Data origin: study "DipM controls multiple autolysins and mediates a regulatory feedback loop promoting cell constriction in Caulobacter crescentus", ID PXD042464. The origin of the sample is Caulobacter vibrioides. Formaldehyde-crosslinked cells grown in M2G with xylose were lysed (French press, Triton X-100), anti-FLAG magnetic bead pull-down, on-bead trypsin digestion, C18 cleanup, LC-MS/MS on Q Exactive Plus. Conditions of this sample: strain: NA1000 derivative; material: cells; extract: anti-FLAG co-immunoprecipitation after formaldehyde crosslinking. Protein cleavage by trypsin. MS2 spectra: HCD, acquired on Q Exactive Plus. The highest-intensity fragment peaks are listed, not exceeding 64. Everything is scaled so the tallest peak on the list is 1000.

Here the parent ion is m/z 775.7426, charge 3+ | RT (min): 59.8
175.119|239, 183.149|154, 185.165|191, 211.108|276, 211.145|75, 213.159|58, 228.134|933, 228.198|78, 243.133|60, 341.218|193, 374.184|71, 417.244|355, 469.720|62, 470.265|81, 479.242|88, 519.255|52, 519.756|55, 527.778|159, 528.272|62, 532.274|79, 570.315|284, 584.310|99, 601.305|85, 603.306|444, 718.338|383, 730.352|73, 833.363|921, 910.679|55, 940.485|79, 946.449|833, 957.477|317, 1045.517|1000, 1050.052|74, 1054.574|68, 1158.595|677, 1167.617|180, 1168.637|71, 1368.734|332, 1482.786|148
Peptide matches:
1. VQLEMGGKNPLIVLDDADLER (almost certain, 99%)
Modifications: none
Monoisotopic mass: 2324.2046 Da
Intensity explained: 90%
Protein match: Alpha-ketoglutaric semialdehyde dehydrogenase xylA (xylA, A0A0H3C801)
Residues the ladder does not order: V1-Q2, G6-K8, L19-E20
Identified fragments: 175.12 -> y1+; 183.15 -> int PL-CO; 185.17 -> int IV-CO; 211.11 -> b2-NH3+; 211.15 -> int PL; 213.16 -> int IV; 228.13 -> b2+; 243.13 -> int LE; 341.22 -> b3+; 374.18 -> int MGGK; 417.24 -> y3+; 470.27 -> b4+; 479.24 -> b9++; 519.26 -> b10-NH3++; 519.76 -> b10-NH3++ M+1; 527.78 -> b10++; 532.27 -> y4+; 584.31 -> b11++; 601.31 -> b5+; 603.31 -> y5+; 718.34 -> y6+; 833.36 -> y7+; 946.45 -> y8+; 957.48 -> b9+; 1045.52 -> y9+; 1158.60 -> y10+; 1167.62 -> b11+; 1368.73 -> y12+; 1482.79 -> y13+